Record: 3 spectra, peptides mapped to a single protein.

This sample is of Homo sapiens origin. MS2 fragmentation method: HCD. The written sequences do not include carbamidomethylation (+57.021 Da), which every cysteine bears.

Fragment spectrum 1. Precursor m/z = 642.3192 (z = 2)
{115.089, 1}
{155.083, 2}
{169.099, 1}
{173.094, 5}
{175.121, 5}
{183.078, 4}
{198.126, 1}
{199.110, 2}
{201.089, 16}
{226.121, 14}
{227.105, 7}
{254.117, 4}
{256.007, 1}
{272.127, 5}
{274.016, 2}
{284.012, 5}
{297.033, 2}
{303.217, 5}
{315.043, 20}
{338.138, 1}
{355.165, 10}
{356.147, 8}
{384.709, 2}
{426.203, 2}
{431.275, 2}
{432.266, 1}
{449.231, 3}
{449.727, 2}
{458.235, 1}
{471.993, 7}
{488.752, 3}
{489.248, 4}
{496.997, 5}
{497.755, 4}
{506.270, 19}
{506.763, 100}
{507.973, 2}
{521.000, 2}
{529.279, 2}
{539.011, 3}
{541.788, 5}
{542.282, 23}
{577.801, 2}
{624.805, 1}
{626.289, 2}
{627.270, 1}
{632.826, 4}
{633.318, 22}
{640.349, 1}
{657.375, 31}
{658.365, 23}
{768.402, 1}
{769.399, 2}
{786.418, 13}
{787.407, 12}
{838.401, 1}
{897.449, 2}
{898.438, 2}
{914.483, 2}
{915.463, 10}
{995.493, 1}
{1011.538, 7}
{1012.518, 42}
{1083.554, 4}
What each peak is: 175.121 y1 +R; 303.217 y2 +K; 431.275 y3 +Q; 657.375 y5 +PE; 786.418 y6 +E; 915.463 y7 +Q[Deamidated]; 458.235 y7++; 1012.518 y8 +P; 506.763 y8++; 1083.554 y9 +A; 542.282 y9++; 577.801 y10++ +A; 201.089 b2 +EA; 272.127 b3 +A; 627.270 b6 +PQ[Deamidated]E; 640.349 y5-NH3; 768.402 y6-H2O; 769.399 y6-NH3; 384.709 y6-H2O++; 897.449 y7-H2O; 898.438 y7-NH3; 449.231 y7-H2O++; 995.493 y8-NH3; 497.755 y8-H2O++; 183.078 b2-H2O; 254.117 b3-H2O; 173.094 a2; 633.318 parent-H2O++; 169.099 int. AP; 199.110 int. PQ[Deamidated]-CO; 227.105 int. PQ[Deamidated]; 338.138 int. PQ[Deamidated]E-H2O; 355.165 int. PEQ; 356.147 int. PQ[Deamidated]E
Peptide candidates:
  EAAPQ[Deamidated]EPEQKR (confidence 95%)

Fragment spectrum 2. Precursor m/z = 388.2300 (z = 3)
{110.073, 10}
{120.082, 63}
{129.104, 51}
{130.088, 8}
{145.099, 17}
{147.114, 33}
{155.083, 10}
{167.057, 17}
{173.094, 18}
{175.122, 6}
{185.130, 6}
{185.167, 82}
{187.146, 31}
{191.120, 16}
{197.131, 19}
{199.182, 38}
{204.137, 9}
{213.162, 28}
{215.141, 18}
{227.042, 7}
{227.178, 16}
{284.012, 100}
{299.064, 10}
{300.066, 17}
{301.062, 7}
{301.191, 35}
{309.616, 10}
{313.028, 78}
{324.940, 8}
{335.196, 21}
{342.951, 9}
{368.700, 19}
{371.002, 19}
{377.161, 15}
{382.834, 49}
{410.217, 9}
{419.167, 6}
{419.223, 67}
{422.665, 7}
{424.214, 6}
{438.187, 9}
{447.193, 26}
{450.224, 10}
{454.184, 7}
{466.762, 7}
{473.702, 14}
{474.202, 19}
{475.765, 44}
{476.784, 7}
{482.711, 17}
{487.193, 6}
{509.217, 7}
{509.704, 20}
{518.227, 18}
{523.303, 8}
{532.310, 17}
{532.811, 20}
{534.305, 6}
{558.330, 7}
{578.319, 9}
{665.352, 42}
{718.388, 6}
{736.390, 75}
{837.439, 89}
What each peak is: 147.114 y1 +K; 335.196 y3 +ST; 450.224 y4 +D; 578.319 y5 +K; 665.352 y6 +S; 736.390 y7 +A; 368.700 y7++; 837.439 y8 +T; 419.223 y8++; 475.765 y9++ +L; 532.310 y10++ +L; 213.162 b2 +VL; 129.104 y1-H2O; 130.088 y1-NH3; 718.388 y7-H2O; 410.217 y8-H2O++; 466.762 y9-H2O++; 523.303 y10-H2O++; 185.167 a2; 532.811 y10++ isotope
Peptide candidates:
  VLLTASKDSTK (confidence 99%)

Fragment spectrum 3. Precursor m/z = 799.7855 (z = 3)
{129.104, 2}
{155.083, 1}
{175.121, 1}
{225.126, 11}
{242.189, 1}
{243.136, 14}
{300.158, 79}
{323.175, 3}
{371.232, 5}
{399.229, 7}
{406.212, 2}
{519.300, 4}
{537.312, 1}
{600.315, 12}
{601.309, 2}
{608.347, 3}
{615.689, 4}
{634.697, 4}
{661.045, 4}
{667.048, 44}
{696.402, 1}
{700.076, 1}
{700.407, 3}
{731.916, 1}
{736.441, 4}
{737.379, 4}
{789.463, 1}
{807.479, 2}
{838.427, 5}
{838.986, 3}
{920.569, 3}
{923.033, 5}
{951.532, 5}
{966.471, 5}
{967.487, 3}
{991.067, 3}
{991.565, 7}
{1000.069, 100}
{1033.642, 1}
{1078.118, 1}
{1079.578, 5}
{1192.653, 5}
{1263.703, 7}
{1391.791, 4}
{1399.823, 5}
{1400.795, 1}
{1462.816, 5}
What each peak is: 175.121 y1 +R; 600.315 y5; 737.379 y6 +H; 838.427 y7 +T; 1079.578 y9 +LQ; 1192.653 y10 +L; 1263.703 y11 +A; 1391.791 y12 +K; 696.402 y12++; 1462.816 y13 +A; 731.916 y13++; 838.986 y15++ +TL; 923.033 y17++ +PA; 951.532 y18++ +G; 1000.069 y19++ +P; 700.076 y20+++ +V; 1078.118 y21++ +G; 243.136 b2 +[Acetyl]-SL; 300.158 b3 +G; 399.229 b4 +V; 991.067 y19-H2O++; 991.565 y19-NH3++; 225.126 b2-H2O; 371.232 a4; 155.083 int. PG; 323.175 int. PGPA; 537.312 int. PGPATL
Peptide candidates:
  [Acetyl]-SLGVPGPATLAKALLQTHPEAQR (confidence 99%)

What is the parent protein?
FLYWCH family member 2 (FLYWCH2, Q96CP2).

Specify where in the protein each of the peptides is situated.
VLLTASKDSTK (43-53), SLGVPGPATLAKALLQTHPEAQR (67-89), EAAPQEPEQKR (92-102).

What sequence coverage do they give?
45 of 140 residues (32%).